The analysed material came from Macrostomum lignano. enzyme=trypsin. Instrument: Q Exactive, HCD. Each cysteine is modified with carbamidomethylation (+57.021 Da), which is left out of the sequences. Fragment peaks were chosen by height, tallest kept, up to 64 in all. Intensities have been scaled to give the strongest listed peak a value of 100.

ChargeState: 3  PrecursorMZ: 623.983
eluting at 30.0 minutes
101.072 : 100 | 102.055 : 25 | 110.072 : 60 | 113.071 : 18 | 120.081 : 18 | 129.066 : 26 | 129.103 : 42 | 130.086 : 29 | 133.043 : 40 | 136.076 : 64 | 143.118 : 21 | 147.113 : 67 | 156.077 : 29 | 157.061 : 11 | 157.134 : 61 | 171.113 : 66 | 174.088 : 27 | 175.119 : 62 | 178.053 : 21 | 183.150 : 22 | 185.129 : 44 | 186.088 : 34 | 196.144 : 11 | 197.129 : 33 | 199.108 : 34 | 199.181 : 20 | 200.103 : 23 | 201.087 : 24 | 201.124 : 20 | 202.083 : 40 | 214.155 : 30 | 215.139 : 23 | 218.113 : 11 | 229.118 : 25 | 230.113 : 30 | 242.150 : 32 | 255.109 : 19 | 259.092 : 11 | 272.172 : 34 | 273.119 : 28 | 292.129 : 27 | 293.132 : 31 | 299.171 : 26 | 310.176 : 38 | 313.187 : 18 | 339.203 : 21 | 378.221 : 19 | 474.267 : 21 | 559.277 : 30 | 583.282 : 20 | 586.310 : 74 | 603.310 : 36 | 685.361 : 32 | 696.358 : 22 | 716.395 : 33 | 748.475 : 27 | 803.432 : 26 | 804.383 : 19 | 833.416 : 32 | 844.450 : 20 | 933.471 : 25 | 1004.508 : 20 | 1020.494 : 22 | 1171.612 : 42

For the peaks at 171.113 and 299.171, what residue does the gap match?
Subtraction gives 128.058, which matches the residue mass of glutamine (Q) (128.059).

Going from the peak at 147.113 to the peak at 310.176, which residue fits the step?
The difference is 163.063, which corresponds to tyrosine (Y), residue mass 163.063.

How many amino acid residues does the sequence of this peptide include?
The peptide has 17 residues.

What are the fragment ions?
147.113 [y1] | 310.176 [y2] | 696.358 [y6] | 833.416 [y7] | 1171.612 [y10] | 586.310 [y10²⁺] | 685.361 [y12²⁺] | 171.113 [b2] | 299.171 [b3] | 129.103 [y1-H2O] | 130.086 [y1-NH3] | 1020.494 [b10-NH3] | 143.118 [a2] | 255.109 [int GQS-H2O] | 273.119 [int GQS] | 339.203 [int PLQ] | 101.072 [Imm-Q] | 102.055 [Imm-E] | 110.072 [Imm-H] | 136.076 [Imm-Y]

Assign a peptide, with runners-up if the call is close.
LGQSDPTPLQHSAEVYK
Reliability: 99%
Could also be: none

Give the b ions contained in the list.
b2 and b3.